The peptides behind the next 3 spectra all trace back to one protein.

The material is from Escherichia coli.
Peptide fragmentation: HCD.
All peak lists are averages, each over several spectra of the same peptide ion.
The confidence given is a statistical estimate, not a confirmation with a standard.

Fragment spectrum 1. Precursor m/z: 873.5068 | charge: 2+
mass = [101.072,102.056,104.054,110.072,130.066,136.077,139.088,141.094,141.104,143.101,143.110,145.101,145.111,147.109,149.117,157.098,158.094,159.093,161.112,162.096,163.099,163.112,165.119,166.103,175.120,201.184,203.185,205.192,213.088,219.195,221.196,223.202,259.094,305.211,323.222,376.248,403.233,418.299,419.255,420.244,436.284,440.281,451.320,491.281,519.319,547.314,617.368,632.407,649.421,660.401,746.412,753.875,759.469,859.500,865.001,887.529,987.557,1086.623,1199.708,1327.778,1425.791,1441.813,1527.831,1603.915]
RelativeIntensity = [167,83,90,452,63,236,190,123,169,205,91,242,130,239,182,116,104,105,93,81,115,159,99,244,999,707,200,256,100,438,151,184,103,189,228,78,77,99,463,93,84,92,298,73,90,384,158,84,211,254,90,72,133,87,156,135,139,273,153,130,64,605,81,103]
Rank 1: [iTRAQ8plex]-NQIVQLETILDR, confident, 99%
Labelled peaks: imm Q = 101.072 | imm E = 102.056 | y1-NH3 = 158.094 | y1 = 175.120 | tag ion = 305.211 | y3 = 403.233 | b1 = 419.255 | a2 = 519.319 | b2 = 547.314 | y5 = 617.368 | a3 = 632.407 | b3 = 660.401 | y6 = 746.412 | b4 = 759.469 | y7 = 859.500 | precursor-NH3++ = 865.001 | b5 = 887.529 | y8 = 987.557 | y9 = 1086.623 | y10 = 1199.708 | y11 = 1327.778

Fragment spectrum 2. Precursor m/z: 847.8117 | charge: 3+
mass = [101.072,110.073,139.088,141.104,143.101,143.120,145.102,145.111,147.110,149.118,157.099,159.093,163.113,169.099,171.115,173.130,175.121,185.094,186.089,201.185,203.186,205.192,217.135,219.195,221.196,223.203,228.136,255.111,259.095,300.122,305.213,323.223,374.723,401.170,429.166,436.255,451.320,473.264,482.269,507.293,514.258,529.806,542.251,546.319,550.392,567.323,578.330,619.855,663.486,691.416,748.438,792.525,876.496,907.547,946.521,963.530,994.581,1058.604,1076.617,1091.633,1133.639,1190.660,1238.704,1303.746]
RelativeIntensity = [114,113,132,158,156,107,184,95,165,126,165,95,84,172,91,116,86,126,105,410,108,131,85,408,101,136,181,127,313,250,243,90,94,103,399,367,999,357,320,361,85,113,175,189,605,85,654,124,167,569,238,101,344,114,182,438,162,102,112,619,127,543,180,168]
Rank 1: [iTRAQ8plex]-MAALGQSIGGIFPSDEIVK[iTRAQ8plex], confident, 99%
Labelled peaks: imm Q = 101.072 | int. LG-CO = 143.120 | int. PS-CO = 157.099 | int. LG = 171.115 | int. PS = 185.094 | int. GQ = 186.089 | int. IGG = 228.136 | int. PSD = 300.122 | tag ion = 305.213 | int. PSDE = 429.166 | b1 = 436.255 | y1 = 451.320 | b2 = 507.293 | int. PSDEI = 542.251 | y7++ = 546.319 | y2 = 550.392 | b3 = 578.330 | y8++ = 619.855 | b4 = 691.416 | b5 = 748.438 | y4 = 792.525 | b6 = 876.496 | y5 = 907.547 | b7 = 963.530 | y6 = 994.581 | b8-H2O = 1058.604 | b8 = 1076.617 | y7 = 1091.633 | b9 = 1133.639 | b10 = 1190.660 | y8 = 1238.704 | b11 = 1303.746

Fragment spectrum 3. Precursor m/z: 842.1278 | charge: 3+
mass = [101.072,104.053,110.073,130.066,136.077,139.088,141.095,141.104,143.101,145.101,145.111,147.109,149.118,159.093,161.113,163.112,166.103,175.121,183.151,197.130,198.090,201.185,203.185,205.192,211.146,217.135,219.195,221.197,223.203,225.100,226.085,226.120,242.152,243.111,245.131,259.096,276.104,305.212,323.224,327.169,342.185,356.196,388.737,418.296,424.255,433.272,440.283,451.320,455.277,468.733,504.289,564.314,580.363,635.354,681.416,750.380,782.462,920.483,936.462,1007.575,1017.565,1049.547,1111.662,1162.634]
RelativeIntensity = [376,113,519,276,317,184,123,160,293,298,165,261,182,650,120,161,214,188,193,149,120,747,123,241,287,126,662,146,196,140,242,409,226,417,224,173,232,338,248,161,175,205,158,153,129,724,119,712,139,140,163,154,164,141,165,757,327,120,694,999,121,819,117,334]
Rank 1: [iTRAQ8plex]-QMADWLIQNIPQTTEK[iTRAQ8plex], confident, 99%
Labelled peaks: imm Q = 101.072 | imm M = 104.053 | imm W = 159.093 | tag ion = 305.212 | int. PQT = 327.169 | int. IQN = 356.196 | b1 = 433.272 | y1 = 451.320 | y6++ = 504.289 | b2 = 564.314 | y2 = 580.363 | b3 = 635.354 | y3 = 681.416 | b4 = 750.380 | y4 = 782.462 | b5 = 936.462 | y6 = 1007.575 | b6 = 1049.547 | b7 = 1162.634

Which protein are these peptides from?
Protein YciE (yciE, P21363).

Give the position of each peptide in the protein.
NQIVQLETILDR (51-62), MAALGQSIGGIFPSDEIVK (77-95), QMADWLIQNIPQTTEK (139-154).

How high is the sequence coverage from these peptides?
47 of 168 amino acid residues (28%).